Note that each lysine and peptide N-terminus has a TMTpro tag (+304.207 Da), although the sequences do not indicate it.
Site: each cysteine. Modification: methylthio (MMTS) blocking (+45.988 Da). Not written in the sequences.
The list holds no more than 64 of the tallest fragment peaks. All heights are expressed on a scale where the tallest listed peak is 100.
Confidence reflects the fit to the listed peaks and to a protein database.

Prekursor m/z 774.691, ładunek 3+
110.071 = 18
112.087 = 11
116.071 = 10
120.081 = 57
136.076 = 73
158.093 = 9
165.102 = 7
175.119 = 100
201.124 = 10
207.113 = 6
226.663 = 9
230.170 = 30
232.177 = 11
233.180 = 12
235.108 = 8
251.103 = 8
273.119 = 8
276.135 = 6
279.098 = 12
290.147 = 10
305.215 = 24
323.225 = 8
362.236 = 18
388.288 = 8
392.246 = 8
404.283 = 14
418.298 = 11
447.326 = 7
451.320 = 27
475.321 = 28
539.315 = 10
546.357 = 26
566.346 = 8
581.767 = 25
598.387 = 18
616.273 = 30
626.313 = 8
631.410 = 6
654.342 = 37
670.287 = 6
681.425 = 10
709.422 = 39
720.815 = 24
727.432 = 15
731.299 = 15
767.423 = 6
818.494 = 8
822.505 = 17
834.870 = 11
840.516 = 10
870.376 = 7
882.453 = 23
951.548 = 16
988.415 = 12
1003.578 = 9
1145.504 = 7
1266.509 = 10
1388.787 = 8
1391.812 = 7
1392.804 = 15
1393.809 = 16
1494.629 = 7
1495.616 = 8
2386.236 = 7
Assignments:
y1 175.12
y2 290.15
y4 616.27
y5 731.30
y8^2+ 581.77
y10^2+ 720.82
y12^2+ 834.87
b1 392.25
b2 539.32
b3 654.34
b4 767.42
b5 882.45
y1-NH3 158.09
y2-NH3 273.12
y6-NH3 870.38
y8-NH3 1145.50
internal DY-CO 251.10
internal FQ 276.14
internal DY 279.10
Imm-R-NH3 112.09
Imm-F 120.08
Imm-Y 136.08
cleaved tag 305.22
Assignment: SFDLDYDFQRDYYDR
Estimated probability: 0.99
PTMs: only the fixed ones
Monoisotopic mass: 2321.0561 Da
Matched intensity: 50%
Cleavages seen: 10 of 14
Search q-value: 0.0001
Protein: Heterogeneous nuclear ribonucleoproteins C1/C2 (HNRNPC, P07910)
Taxon: Homo sapiens

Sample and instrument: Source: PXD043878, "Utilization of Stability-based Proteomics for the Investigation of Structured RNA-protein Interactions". Sample origin: Homo sapiens. Recorded for this sample: strain: LNCaP; material: nuclear lysate. Protease used: trypsin. For these measurements the instrument was Orbitrap Exploris 480 and fragmentation was done by HCD.